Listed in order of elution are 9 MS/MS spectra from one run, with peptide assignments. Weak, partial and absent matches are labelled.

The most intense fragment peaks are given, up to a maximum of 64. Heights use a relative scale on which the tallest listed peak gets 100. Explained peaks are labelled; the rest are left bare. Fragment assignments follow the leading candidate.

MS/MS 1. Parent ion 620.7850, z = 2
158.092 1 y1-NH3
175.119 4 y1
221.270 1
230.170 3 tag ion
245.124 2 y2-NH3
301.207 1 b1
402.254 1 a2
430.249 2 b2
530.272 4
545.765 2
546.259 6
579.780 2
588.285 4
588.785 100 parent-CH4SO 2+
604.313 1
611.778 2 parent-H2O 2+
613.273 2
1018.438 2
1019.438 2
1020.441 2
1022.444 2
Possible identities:
#1 (+229.16)-AEM(+15.99)C(+57.02)GNASR | strong

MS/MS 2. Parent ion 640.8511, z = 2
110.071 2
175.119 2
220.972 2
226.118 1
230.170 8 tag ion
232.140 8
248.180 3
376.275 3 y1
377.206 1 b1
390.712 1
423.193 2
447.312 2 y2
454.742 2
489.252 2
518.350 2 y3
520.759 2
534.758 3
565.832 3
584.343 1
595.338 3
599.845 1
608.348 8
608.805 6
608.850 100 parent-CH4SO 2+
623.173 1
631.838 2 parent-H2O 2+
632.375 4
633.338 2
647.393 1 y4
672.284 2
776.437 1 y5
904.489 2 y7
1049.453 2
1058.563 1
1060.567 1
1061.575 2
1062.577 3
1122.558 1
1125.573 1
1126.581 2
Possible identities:
#1 (+229.16)-M(+15.99)GAEEAAK(+229.16) | strong

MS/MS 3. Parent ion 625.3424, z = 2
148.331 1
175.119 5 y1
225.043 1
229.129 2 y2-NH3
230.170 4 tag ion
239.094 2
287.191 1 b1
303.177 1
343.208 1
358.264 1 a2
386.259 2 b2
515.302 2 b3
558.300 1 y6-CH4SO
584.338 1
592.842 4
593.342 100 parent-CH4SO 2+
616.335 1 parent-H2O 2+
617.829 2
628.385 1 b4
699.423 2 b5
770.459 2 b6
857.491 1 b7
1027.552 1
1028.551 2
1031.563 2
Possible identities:
#1 (+229.16)-GVELAASM(+15.99)AR | strong

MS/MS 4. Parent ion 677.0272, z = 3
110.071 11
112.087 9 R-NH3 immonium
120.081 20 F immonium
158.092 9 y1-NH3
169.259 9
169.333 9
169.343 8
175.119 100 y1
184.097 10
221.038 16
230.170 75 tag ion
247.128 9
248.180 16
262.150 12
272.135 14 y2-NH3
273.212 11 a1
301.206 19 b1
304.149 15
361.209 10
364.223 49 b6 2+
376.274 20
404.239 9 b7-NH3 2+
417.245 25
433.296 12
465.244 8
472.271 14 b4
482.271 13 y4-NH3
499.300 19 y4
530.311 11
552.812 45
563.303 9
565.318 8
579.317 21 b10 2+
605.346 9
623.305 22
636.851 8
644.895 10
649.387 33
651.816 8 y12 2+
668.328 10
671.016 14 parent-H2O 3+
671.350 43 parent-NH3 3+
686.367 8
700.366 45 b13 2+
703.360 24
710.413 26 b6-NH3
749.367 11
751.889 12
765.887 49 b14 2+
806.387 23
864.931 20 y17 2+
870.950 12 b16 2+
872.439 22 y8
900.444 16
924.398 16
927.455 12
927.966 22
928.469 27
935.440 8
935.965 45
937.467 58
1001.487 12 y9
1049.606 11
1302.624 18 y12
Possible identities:
#1 (+229.16)-AGGGVRPGFEGGQMPLNR | very strong

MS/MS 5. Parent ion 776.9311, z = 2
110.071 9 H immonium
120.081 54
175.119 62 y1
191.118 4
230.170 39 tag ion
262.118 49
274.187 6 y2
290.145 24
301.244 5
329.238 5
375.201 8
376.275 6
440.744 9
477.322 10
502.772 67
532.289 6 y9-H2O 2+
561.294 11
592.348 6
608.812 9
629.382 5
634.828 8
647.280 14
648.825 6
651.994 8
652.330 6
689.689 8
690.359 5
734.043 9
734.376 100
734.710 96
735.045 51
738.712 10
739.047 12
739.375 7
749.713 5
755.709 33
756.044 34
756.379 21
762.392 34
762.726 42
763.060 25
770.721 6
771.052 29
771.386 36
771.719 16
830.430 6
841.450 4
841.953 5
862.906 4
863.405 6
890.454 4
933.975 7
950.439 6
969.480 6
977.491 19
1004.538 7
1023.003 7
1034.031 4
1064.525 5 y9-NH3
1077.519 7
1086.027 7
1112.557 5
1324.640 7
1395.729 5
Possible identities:
#1 (+229.16)-LEAVLEHEEVR | weak

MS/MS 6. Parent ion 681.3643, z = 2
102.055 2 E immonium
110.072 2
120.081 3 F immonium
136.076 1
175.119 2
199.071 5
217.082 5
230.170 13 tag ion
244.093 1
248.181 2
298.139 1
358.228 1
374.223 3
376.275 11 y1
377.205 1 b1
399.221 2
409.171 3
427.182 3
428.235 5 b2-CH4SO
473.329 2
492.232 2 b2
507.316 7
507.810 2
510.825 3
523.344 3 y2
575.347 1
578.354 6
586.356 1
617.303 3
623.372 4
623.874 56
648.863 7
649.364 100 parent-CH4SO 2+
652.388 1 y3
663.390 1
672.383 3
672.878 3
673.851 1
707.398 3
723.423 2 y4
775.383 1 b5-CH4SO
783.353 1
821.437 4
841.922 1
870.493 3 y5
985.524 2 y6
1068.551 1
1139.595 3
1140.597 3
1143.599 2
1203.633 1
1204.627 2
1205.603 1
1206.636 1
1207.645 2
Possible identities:
#1 (+229.16)-M(+15.99)DFAEFK(+229.16) | strong

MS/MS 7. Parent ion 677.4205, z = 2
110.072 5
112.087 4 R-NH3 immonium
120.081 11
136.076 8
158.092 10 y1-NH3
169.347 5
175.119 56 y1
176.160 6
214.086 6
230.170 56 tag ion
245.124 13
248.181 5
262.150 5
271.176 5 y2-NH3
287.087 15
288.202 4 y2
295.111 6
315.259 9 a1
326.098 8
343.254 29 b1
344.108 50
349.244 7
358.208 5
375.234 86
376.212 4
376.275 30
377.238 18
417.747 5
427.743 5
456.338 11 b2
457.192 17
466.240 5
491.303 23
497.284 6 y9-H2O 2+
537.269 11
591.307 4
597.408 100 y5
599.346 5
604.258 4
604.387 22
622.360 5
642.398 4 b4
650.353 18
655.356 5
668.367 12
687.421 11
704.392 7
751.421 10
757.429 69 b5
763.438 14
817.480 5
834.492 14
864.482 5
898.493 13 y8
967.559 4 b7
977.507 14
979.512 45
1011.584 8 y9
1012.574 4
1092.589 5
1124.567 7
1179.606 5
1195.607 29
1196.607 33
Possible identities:
#1 (+229.16)-LIGEDPLVLR | very strong
Another precursor seems to contribute: (+229.16)-FC(+57.02)IITDLSR (2+), giving y2 262.150, y3 375.234, b2 537.269, y5 591.307, b3 650.353, y6 704.392, b4 763.438, y7 817.480, b5 864.482, y8 977.507, b6 979.512, b7 1092.589

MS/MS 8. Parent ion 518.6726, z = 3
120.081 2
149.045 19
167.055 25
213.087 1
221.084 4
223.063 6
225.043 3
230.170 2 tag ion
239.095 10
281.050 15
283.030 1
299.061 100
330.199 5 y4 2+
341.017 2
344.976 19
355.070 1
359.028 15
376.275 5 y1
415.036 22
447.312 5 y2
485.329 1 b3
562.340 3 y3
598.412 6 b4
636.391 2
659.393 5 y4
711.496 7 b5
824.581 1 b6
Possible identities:
#1 (+229.16)-LAALLIAPDAK(+229.16) | strong

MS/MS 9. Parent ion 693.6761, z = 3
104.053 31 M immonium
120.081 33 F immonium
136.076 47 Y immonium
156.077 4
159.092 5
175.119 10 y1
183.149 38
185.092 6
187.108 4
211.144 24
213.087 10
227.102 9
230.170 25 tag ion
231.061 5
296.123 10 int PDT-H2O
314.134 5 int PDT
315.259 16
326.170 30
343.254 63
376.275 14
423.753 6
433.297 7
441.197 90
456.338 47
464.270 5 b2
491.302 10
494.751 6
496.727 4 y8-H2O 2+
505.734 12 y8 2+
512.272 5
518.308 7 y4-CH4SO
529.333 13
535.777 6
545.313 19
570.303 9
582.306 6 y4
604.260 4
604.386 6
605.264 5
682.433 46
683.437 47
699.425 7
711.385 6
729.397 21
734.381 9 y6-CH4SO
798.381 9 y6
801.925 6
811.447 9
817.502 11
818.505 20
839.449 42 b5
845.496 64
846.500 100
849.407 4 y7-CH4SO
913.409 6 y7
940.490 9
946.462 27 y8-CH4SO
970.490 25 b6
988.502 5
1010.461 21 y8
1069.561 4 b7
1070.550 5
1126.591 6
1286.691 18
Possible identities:
#1 (+229.16)-AYIDFMVPDTDLM(+15.99)FR | very strong

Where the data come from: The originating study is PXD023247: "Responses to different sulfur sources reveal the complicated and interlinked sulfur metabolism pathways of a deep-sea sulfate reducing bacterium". The material is from Oceanidesulfovibrio marinus. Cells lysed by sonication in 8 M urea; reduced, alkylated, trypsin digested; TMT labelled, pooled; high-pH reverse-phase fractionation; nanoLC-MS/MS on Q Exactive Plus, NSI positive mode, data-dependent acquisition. Conditions of this sample: run type: fraction series; strain: CS1; material: cells. For digestion, trypsin was used. MS2 spectra: HCD, acquired on Q Exactive Plus.